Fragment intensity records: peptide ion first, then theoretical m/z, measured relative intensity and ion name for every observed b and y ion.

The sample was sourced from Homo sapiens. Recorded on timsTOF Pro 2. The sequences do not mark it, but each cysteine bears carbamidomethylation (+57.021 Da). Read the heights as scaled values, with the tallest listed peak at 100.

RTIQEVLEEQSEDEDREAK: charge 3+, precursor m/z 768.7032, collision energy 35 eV
309.664 (rel. int. 84) <y5^2>
503.294 (rel. int. 71) <y4>
539.736 (rel. int. 58) <y9^2>
549.793 (rel. int. 100) <b9^2>
618.321 (rel. int. 43) <y5>
628.341 (rel. int. 43) <b5>
668.287 (rel. int. 59) <y11^2>
727.410 (rel. int. 40) <b6>
732.808 (rel. int. 33) <y12^2>
747.363 (rel. int. 34) <y6>
840.494 (rel. int. 37) <b7>
862.390 (rel. int. 48) <y7>
901.408 (rel. int. 93) <b15^2>
903.405 (rel. int. 39) <y15^2>
969.536 (rel. int. 55) <b8>
979.458 (rel. int. 50) <b16^2>
991.433 (rel. int. 58) <y8>
1043.980 (rel. int. 60) <b17^2>
1078.465 (rel. int. 78) <y9>
1079.498 (rel. int. 76) <b18^2>
1098.579 (rel. int. 53) <b9>
1206.523 (rel. int. 42) <y10>
1226.638 (rel. int. 51) <b10>
1335.566 (rel. int. 19) <y11>
1557.739 (rel. int. 52) <b13>
1577.693 (rel. int. 51) <y13>

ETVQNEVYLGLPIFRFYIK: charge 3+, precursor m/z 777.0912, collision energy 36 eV
260.197 (rel. int. 30) <y2>
330.166 (rel. int. 38) <b3>
458.225 (rel. int. 33) <b4>
493.795 (rel. int. 33) <y7^2>
542.321 (rel. int. 75) <y8^2>
572.267 (rel. int. 28) <b5>
598.863 (rel. int. 63) <y9^2>
627.374 (rel. int. 44) <y10^2>
683.916 (rel. int. 15) <y11^2>
701.310 (rel. int. 27) <b6>
726.430 (rel. int. 29) <y5>
765.448 (rel. int. 89) <y12^2>
800.378 (rel. int. 18) <b7>
814.982 (rel. int. 46) <y13^2>
879.503 (rel. int. 41) <y14^2>
936.525 (rel. int. 100) <y15^2>
963.442 (rel. int. 34) <b8>
1000.554 (rel. int. 66) <y16^2>
1035.538 (rel. int. 22) <b17^2>
1050.088 (rel. int. 57) <y17^2>
1076.526 (rel. int. 25) <b9>
1083.635 (rel. int. 29) <y8>
1133.547 (rel. int. 26) <b10>
1196.719 (rel. int. 26) <y9>
1253.740 (rel. int. 65) <y10>
1366.825 (rel. int. 4) <y11>
1529.888 (rel. int. 21) <y12>

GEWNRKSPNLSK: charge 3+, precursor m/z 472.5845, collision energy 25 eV
279.666 (rel. int. 44) <y5^2>
373.151 (rel. int. 27) <b3>
429.714 (rel. int. 81) <b7^2>
461.272 (rel. int. 29) <y4>
465.280 (rel. int. 28) <y8^2>
478.241 (rel. int. 34) <b8^2>
522.301 (rel. int. 31) <y9^2>
535.262 (rel. int. 29) <b9^2>
558.325 (rel. int. 51) <y5>
615.341 (rel. int. 100) <y10^2>
635.320 (rel. int. 32) <b11^2>
645.357 (rel. int. 19) <y6>
679.862 (rel. int. 32) <y11^2>
771.390 (rel. int. 20) <b6>
773.452 (rel. int. 38) <y7>
858.422 (rel. int. 36) <b7>

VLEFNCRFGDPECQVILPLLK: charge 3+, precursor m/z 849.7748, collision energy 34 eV
213.160 (rel. int. 18) <b2>
260.197 (rel. int. 11) <y2>
342.202 (rel. int. 27) <b3>
373.281 (rel. int. 11) <y3>
398.289 (rel. int. 19) <y7^2>
462.318 (rel. int. 9) <y8^2>
470.334 (rel. int. 39) <y4>
489.271 (rel. int. 18) <b4>
533.761 (rel. int. 13) <b8^2>
542.333 (rel. int. 24) <y9^2>
562.271 (rel. int. 5) <b9^2>
583.418 (rel. int. 23) <y5>
603.314 (rel. int. 6) <b5>
619.785 (rel. int. 42) <b10^2>
655.381 (rel. int. 100) <y11^2>
668.311 (rel. int. 12) <b11^2>
696.502 (rel. int. 61) <y6>
712.895 (rel. int. 20) <y12^2>
732.832 (rel. int. 25) <b12^2>
741.405 (rel. int. 22) <y13^2>
763.344 (rel. int. 8) <b6>
795.570 (rel. int. 27) <y7>
812.848 (rel. int. 17) <b13^2>
814.939 (rel. int. 32) <y14^2>
876.877 (rel. int. 31) <b14^2>
892.990 (rel. int. 10) <y15^2>
919.445 (rel. int. 21) <b7>
923.629 (rel. int. 28) <y8>
926.411 (rel. int. 18) <b15^2>
973.005 (rel. int. 19) <y16^2>
982.953 (rel. int. 15) <b16^2>
1030.027 (rel. int. 16) <y17^2>
1039.495 (rel. int. 20) <b17^2>
1066.514 (rel. int. 18) <b8>
1083.659 (rel. int. 16) <y9>
1088.022 (rel. int. 11) <b18^2>
1103.561 (rel. int. 18) <y18^2>
1123.535 (rel. int. 9) <b9>
1144.564 (rel. int. 19) <b19^2>
1168.082 (rel. int. 54) <y19^2>
1212.702 (rel. int. 9) <y10>
1224.624 (rel. int. 14) <y20^2>
1238.562 (rel. int. 10) <b10>
1309.755 (rel. int. 13) <y11>
1335.615 (rel. int. 8) <b11>
1464.658 (rel. int. 11) <b12>
1481.803 (rel. int. 15) <y13>
1624.688 (rel. int. 11) <b13>

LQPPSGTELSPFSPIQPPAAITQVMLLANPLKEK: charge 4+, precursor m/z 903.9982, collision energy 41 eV
339.203 (rel. int. 56) <b3>
404.250 (rel. int. 65) <y3>
523.287 (rel. int. 100) <b5>
799.471 (rel. int. 45) <y14^2>
967.561 (rel. int. 50) <y18^2>
1025.635 (rel. int. 46) <y9>
1136.658 (rel. int. 69) <y21^2>
1341.668 (rel. int. 41) <b13>
1345.751 (rel. int. 52) <y25^2>

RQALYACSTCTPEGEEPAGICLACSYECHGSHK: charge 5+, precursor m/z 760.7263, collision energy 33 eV
352.198 (rel. int. 74) <b6^2>
469.288 (rel. int. 37) <b4>
475.729 (rel. int. 57) <b8^2>
632.352 (rel. int. 29) <b5>
632.745 (rel. int. 100) <y10^2>
668.264 (rel. int. 62) <y11^2>
703.389 (rel. int. 7) <b6>
725.315 (rel. int. 43) <y6>
804.821 (rel. int. 67) <y13^2>
861.363 (rel. int. 55) <y14^2>
863.419 (rel. int. 31) <b7>
889.874 (rel. int. 63) <y15^2>
925.393 (rel. int. 68) <y16^2>
950.451 (rel. int. 39) <b8>
973.919 (rel. int. 56) <y17^2>
975.920 (rel. int. 47) <b17^2>
1017.421 (rel. int. 20) <y8>
1051.499 (rel. int. 32) <b9>
1104.453 (rel. int. 31) <y9>
1211.530 (rel. int. 46) <b10>
1295.044 (rel. int. 48) <y23^2>
1312.577 (rel. int. 66) <b11>

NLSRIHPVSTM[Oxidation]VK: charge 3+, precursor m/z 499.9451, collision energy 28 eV
246.181 (rel. int. 26) <y2>
361.209 (rel. int. 45) <b6^2>
389.212 (rel. int. 47) <y7^2>
393.217 (rel. int. 27) <y3>
409.735 (rel. int. 24) <b7^2>
457.742 (rel. int. 35) <y8^2>
459.269 (rel. int. 25) <b8^2>
471.267 (rel. int. 43) <b4>
494.264 (rel. int. 35) <y4>
502.785 (rel. int. 28) <b9^2>
514.284 (rel. int. 34) <y9^2>
553.309 (rel. int. 29) <b10^2>
581.296 (rel. int. 54) <y5>
584.351 (rel. int. 60) <b5>
626.827 (rel. int. 32) <b11^2>
635.850 (rel. int. 100) <y11^2>
680.365 (rel. int. 52) <y6>
692.392 (rel. int. 58) <y12^2>
721.410 (rel. int. 86) <b6>
777.417 (rel. int. 43) <y7>
818.463 (rel. int. 21) <b7>
914.476 (rel. int. 7) <y8>

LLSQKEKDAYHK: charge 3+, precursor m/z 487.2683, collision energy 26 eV
284.172 (rel. int. 53) <y2>
509.769 (rel. int. 45) <y8^2>
518.272 (rel. int. 48) <y4>
617.315 (rel. int. 83) <y10^2>
633.299 (rel. int. 27) <y5>
657.346 (rel. int. 48) <b11^2>
673.857 (rel. int. 100) <y11^2>
761.394 (rel. int. 27) <y6>
890.437 (rel. int. 32) <y7>
1018.532 (rel. int. 24) <y8>
1146.590 (rel. int. 20) <y9>

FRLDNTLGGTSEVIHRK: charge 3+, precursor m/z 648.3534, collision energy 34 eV
326.716 (rel. int. 77) <y5^2>
374.193 (rel. int. 27) <b6^2>
434.754 (rel. int. 47) <y7^2>
440.273 (rel. int. 93) <y3>
485.277 (rel. int. 51) <y8^2>
513.788 (rel. int. 60) <y9^2>
532.288 (rel. int. 44) <b4>
538.280 (rel. int. 55) <b10^2>
542.299 (rel. int. 62) <y10^2>
553.357 (rel. int. 88) <y4>
646.318 (rel. int. 36) <b12^2>
646.331 (rel. int. 21) <b5>
649.365 (rel. int. 100) <y12^2>
652.425 (rel. int. 66) <y5>
706.386 (rel. int. 60) <y13^2>
747.378 (rel. int. 42) <b6>
781.468 (rel. int. 42) <y6>
820.923 (rel. int. 42) <b15^2>
860.462 (rel. int. 50) <b7>
868.500 (rel. int. 48) <y7>
898.492 (rel. int. 26) <y16^2>
898.974 (rel. int. 35) <b16^2>
917.484 (rel. int. 18) <b8>
969.548 (rel. int. 49) <y8>
974.505 (rel. int. 60) <b9>
1026.569 (rel. int. 37) <y9>
1075.553 (rel. int. 25) <b10>
1083.591 (rel. int. 50) <y10>
1162.585 (rel. int. 22) <b11>
1196.675 (rel. int. 23) <y11>
1291.628 (rel. int. 20) <b12>
1390.696 (rel. int. 26) <b13>

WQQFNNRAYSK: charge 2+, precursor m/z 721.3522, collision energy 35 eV
234.145 (rel. int. 66) <y2>
315.145 (rel. int. 57) <b2>
443.204 (rel. int. 16) <b3>
468.245 (rel. int. 34) <y4>
590.272 (rel. int. 32) <b4>
624.346 (rel. int. 47) <y5>
704.315 (rel. int. 55) <b5>
738.389 (rel. int. 64) <y6>
852.432 (rel. int. 76) <y7>
999.501 (rel. int. 30) <y8>
1127.559 (rel. int. 38) <y9>
1208.560 (rel. int. 100) <b9>
1295.592 (rel. int. 36) <b10>

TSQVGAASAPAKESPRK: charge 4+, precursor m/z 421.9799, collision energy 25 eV
317.146 (rel. int. 60) <b3>
400.267 (rel. int. 30) <y3>
408.240 (rel. int. 66) <y7^2>
456.767 (rel. int. 78) <y8^2>
492.285 (rel. int. 74) <y9^2>
535.801 (rel. int. 90) <y10^2>
571.320 (rel. int. 100) <y11^2>
606.838 (rel. int. 76) <y12^2>
615.310 (rel. int. 84) <b7>
616.341 (rel. int. 64) <y5>
635.349 (rel. int. 70) <y13^2>
744.436 (rel. int. 62) <y6>
815.473 (rel. int. 65) <y7>
912.526 (rel. int. 40) <y8>
983.563 (rel. int. 58) <y9>

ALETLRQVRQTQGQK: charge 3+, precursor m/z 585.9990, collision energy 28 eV
561.299 (rel. int. 100) <y5>
671.389 (rel. int. 84) <y11^2>
689.358 (rel. int. 36) <y6>
712.902 (rel. int. 74) <b12^2>
741.413 (rel. int. 69) <b13^2>
786.434 (rel. int. 90) <y13^2>
805.442 (rel. int. 61) <b14^2>
812.462 (rel. int. 56) <b7>

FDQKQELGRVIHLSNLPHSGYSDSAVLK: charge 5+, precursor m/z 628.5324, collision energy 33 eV
260.197 (rel. int. 87) <y2>
359.265 (rel. int. 45) <y3>
391.161 (rel. int. 60) <b3>
430.302 (rel. int. 44) <y4>
517.334 (rel. int. 27) <y5>
551.786 (rel. int. 41) <b9^2>
601.320 (rel. int. 67) <b10^2>
630.815 (rel. int. 56) <y12^2>
632.361 (rel. int. 36) <y6>
647.315 (rel. int. 32) <b5>
657.862 (rel. int. 67) <b11^2>
719.393 (rel. int. 36) <y7>
726.391 (rel. int. 100) <b12^2>
744.378 (rel. int. 62) <y14^2>
776.357 (rel. int. 44) <b6>
787.894 (rel. int. 98) <y15^2>
826.449 (rel. int. 53) <b14^2>
844.436 (rel. int. 57) <y16^2>
882.457 (rel. int. 43) <y8>
889.441 (rel. int. 84) <b7>
939.478 (rel. int. 34) <y9>
940.013 (rel. int. 63) <b16^2>
946.463 (rel. int. 35) <b8>
988.539 (rel. int. 30) <b17^2>
1026.510 (rel. int. 29) <y10>
1102.564 (rel. int. 49) <b9>
1125.603 (rel. int. 65) <y21^2>
1210.627 (rel. int. 70) <b21^2>
1246.666 (rel. int. 31) <y23^2>
1260.622 (rel. int. 28) <y12>
1314.716 (rel. int. 15) <b11>
1390.691 (rel. int. 16) <b25^2>

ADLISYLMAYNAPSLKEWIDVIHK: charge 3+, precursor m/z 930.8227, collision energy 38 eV
284.172 (rel. int. 24) <y2>
300.155 (rel. int. 72) <b3>
413.239 (rel. int. 31) <b4>
496.324 (rel. int. 54) <y4>
584.330 (rel. int. 44) <y9^2>
663.335 (rel. int. 38) <b6>
732.914 (rel. int. 82) <y12^2>
776.419 (rel. int. 50) <b7>
906.986 (rel. int. 44) <y15^2>
942.504 (rel. int. 41) <y16^2>
978.496 (rel. int. 29) <b9>
1008.025 (rel. int. 61) <y17^2>
1039.557 (rel. int. 44) <y8>
1064.567 (rel. int. 79) <y18^2>
1146.098 (rel. int. 100) <y19^2>
1148.072 (rel. int. 39) <b20^2>
1189.614 (rel. int. 95) <y20^2>
1246.156 (rel. int. 66) <y21^2>